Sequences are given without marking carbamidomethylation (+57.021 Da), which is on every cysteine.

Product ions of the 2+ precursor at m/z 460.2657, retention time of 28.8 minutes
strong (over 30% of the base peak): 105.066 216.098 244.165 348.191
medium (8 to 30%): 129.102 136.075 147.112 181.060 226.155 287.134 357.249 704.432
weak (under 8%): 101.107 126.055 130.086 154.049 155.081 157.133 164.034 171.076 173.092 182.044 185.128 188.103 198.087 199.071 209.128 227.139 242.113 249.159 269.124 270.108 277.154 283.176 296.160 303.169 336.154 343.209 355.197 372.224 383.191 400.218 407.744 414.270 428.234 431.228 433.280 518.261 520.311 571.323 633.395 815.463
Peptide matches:
1. SQALYIPK | 99%
Calculated monoisotopic mass: 918.5175 Da
Explained intensity: 76%
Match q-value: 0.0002
Fragment assignments: {"immonium K": 101.107, "y1-H2O": 129.102, "y1-NH3": 130.086, "immonium Y": 136.075, "y1": 147.112, "int. AL-CO": 157.133, "int. AL": 185.128, "a2": 188.103, "b2-H2O": 198.087, "b2-NH3": 199.071, "b2": 216.098, "y2-H2O": 226.155, "y2-NH3": 227.139, "y2": 244.165, "int. LY-CO": 249.159, "b3-H2O": 269.124, "b3-NH3": 270.108, "int. LY": 277.154, "b3": 287.134, "int. ALY": 348.191, "y3": 357.249, "a4": 372.224, "b4-NH3": 383.191, "b4": 400.218, "y4": 520.311, "y5": 633.395, "y6": 704.432, "y7-NH3": 815.463}

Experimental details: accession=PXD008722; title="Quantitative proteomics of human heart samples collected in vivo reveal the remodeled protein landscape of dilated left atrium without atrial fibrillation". Sampled organism(s): Homo sapiens. Conditions of this sample: material: right atrium biopsy; clinical group: mitral valve regurgitation; fraction: 11. Proteins were cut into peptides with trypsin. Instrument: Q Exactive (fragmentation by HCD).